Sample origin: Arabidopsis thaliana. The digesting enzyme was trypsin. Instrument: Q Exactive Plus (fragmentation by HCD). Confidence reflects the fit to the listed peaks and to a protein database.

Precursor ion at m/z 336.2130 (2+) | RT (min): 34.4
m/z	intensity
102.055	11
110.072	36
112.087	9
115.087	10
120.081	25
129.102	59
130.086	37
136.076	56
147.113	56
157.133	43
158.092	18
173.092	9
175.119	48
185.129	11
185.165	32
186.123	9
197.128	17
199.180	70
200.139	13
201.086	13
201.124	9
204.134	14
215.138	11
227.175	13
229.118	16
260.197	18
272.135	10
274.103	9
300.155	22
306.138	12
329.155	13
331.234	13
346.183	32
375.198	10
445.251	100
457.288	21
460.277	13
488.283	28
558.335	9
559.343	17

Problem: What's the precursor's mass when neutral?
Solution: The neutral mass is 670.411 Da, from (m/z − 1.00728) × 2.

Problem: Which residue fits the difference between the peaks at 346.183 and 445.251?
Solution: Peak-to-peak difference 99.068; matches valine (V), residue mass 99.068.

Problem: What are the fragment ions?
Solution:
y5: 445.25
a2: 199.18
y1: 175.12
y4: 346.18
y1-NH3: 158.09
y4-NH3: 329.16
b2: 227.18
y3-NH3: 272.14
imm. R-NH3: 112.09
y6: 558.34

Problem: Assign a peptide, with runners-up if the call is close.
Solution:
1. LIVGGGR: probable
2. LLVGGGR: unlikely

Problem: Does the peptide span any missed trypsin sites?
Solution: None.

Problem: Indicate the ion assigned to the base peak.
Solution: The ion at m/z 445.251 is y5, corresponding to the last 5 residues (VGGGR), charge 1+.

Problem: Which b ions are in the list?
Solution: b2.

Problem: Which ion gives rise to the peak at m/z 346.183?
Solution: You are looking at y4 at m/z 346.183, which corresponds to the last 4 residues (GGGR), charge 1+.